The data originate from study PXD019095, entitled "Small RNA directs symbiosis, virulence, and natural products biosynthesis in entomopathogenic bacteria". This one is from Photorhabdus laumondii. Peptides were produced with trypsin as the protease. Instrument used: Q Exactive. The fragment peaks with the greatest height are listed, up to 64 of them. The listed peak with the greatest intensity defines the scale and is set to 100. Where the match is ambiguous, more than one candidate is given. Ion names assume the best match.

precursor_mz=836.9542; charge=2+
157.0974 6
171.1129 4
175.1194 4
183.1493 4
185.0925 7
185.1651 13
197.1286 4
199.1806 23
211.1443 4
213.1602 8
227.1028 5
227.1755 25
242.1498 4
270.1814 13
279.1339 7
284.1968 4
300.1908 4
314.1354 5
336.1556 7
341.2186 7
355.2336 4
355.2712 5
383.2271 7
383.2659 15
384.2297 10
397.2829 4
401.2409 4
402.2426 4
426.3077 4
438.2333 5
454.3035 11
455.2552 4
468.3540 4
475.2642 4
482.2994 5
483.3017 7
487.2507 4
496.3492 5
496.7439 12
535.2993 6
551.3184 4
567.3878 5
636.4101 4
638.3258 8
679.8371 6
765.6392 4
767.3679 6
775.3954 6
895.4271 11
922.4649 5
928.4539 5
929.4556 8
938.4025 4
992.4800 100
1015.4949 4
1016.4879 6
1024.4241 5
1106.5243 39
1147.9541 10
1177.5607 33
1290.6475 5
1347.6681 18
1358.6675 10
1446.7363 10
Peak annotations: 992.4800 [y(9)+], 1106.5243 [y(10)+], 1177.5607 [y(11)+], 227.1755 [b(2)+], 199.1806 [a(2)+], 1347.6681 [y(13)+], 383.2659 [b(4)+], 185.1651 [internal IV-CO], 270.1814 [internal IVG], 496.7439 [y(9)++], 895.4271 [y(8)+], 1446.7363 [y(14)+], 638.3258 [y(5)+], 213.1602 [internal IV], 341.2186 [internal VGLA], 767.3679 [y(6)+], 157.0974 [internal VG], 496.3492 [b(5)+], 355.2712 [a(4)+], 567.3878 [b(6)+], 1290.6475 [y(12)+], 468.3540 [a(5)+], 475.2642 [y(4)+], 171.1129 [internal GL], 242.1498 [internal GLA], 175.1194 [y(1)+]
Putative peptide: LIVGLANPGAEYAQTR
Confidence: confident, 99%
Modifications: none; Formula: C74H121N21O23; Calculated mass: 1671.8944 Da; Mass error: -0.3 ppm; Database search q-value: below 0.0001; From protein: Peptidyl-tRNA hydrolase (pth, Q7N5A1); Protein's organism: Photorhabdus laumondii
Likely interfering peptide: SPEPLMSPAWSPDGAK, 2+, precursor 835.40. Ions: 185.0925 [b(2)+], 314.1354 [b(3)+], 487.2507 [y(5)+], 928.4539 [y(9)+], 1015.4949 [y(10)+]